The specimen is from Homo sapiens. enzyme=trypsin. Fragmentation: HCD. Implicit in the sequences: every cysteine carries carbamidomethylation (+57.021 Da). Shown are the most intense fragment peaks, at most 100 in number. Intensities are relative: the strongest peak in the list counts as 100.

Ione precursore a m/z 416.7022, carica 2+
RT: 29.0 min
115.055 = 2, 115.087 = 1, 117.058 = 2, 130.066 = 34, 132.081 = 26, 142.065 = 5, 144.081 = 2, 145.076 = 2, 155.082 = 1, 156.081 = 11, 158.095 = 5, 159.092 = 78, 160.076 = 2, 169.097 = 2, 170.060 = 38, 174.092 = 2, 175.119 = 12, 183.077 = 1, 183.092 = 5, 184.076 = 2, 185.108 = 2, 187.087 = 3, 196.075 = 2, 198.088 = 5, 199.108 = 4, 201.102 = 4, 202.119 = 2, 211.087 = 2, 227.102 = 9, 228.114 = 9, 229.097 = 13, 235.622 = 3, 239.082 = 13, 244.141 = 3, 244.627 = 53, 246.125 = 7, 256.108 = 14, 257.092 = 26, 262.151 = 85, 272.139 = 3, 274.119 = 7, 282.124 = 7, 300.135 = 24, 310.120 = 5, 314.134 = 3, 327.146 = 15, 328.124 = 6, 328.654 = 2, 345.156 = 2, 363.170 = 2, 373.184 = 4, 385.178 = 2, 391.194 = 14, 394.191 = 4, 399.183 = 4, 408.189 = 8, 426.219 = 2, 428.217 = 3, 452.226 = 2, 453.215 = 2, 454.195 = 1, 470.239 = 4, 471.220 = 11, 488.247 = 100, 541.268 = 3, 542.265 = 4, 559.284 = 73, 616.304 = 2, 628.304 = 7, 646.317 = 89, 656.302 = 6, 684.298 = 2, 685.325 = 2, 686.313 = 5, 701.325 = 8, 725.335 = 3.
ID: WSAPESR - near certain
Mods: none
Elemental formula: C36H53N11O12
Calculated mass: 831.3875 Da
Bonds covered: 6 of 6
Protein's organism: Homo sapiens
Precursor neutral mass: 831.390 Da
Residues whose order the peaks leave open: none
Marked peaks: 158.095 y1-NH3, 159.092 immonium W, 169.097 internal AP, 175.119 y1, 199.108 internal PE-CO, 227.102 internal PE, 235.622 y4-H2O++, 244.141 y2-H2O, 244.627 y4++, 246.125 a2, 256.108 b2-H2O, 262.151 y2, 274.119 b2, 314.134 internal PES, 327.146 b3-H2O, 345.156 b3, 373.184 y3-H2O, 391.194 y3, 408.189 parent-NH3++, 470.239 y4-H2O, 471.220 y4-NH3, 488.247 y4, 541.268 y5-H2O, 559.284 y5, 628.304 y6-H2O, 646.317 y6